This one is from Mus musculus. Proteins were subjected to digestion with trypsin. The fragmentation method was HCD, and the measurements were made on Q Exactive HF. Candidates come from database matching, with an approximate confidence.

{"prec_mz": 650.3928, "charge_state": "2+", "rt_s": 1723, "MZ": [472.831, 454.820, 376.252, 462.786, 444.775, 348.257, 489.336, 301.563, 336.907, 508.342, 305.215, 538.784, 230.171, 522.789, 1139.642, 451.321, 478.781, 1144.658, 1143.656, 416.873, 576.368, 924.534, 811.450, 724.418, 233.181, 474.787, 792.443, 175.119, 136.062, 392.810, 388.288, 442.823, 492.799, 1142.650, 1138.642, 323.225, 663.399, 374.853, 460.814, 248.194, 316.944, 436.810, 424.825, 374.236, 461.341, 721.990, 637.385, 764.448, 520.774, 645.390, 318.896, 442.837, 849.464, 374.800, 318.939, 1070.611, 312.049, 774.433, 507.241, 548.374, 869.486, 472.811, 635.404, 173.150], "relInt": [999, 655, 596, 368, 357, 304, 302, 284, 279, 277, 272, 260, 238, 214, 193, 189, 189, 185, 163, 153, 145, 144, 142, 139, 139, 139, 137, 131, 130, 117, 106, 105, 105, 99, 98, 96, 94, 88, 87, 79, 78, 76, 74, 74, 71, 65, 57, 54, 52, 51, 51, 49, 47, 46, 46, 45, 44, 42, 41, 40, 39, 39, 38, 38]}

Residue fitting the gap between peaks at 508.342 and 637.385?
For a gap of 129.043, the match is glutamate (E), with residue mass 129.043.

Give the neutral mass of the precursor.
The m/z less the proton mass (1.00728), all multiplied by 2, is 1298.771 Da.

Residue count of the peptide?
7 residues in total.

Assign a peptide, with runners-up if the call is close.
[TMTpro]-ALSSEGK[TMTpro] (confidence 99%)

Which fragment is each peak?
376.252  b_1
348.257  a_1
489.336  b_2
508.342  y_2
305.215  tag ion
451.321  y_1
576.368  b_3
924.534  y_6
811.450  y_5
724.418  y_4
792.443  b_5
663.399  b_4
461.341  a_2
637.385  y_3
764.448  a_5
645.390  b_4-H2O
849.464  b_6
774.433  b_5-H2O
548.374  a_3
635.404  a_4

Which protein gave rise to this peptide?
Spectrin alpha chain, non-erythrocytic 1 (Sptan1, P16546), residues 2415 to 2421.

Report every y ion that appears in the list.
y1, y2, y3, y4, y5 and y6.

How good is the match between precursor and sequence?
The computed m/z is 650.3918; the error is therefore +1.5 ppm.